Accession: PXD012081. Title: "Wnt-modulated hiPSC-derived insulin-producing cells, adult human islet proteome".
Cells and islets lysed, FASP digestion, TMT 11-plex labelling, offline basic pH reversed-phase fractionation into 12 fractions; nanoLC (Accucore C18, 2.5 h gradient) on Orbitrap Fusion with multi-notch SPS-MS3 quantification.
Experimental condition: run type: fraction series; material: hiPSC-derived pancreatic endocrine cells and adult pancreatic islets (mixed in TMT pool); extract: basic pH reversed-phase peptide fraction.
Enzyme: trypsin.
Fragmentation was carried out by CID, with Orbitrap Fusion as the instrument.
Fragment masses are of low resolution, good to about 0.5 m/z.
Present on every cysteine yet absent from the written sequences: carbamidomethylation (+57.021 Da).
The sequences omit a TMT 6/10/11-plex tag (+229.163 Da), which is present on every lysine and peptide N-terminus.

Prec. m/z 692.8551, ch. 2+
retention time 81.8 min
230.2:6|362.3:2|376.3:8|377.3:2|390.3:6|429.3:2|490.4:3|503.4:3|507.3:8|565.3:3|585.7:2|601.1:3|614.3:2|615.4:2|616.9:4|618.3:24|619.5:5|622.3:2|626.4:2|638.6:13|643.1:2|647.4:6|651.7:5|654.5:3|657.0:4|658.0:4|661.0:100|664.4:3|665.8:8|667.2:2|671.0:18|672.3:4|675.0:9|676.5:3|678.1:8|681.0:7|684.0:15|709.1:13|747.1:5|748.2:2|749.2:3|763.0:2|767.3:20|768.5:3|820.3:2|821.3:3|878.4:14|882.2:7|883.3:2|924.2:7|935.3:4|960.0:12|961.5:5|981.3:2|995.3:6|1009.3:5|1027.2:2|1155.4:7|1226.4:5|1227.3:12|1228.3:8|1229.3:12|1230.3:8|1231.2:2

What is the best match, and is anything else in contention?
1. CLDEMMK (prob. 99%)

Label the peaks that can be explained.
376.3 = y1+, 507.3 = y2+, 638.6 = y3+, 767.3 = y4+, 390.3 = b1+, 503.4 = b2+, 618.3 = b3+, 878.4 = b5+, 490.4 = y2-NH3+, 362.3 = a1+, 684.0 = precursor-H2O++, 377.3 = y1+ iso1, 619.5 = b3+ iso1, 768.5 = y4+ iso1

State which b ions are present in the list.
b1, b2, b3 and b5.

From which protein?
Ras GTPase-activating protein 2 (RASA2, Q15283), residues 405 to 411.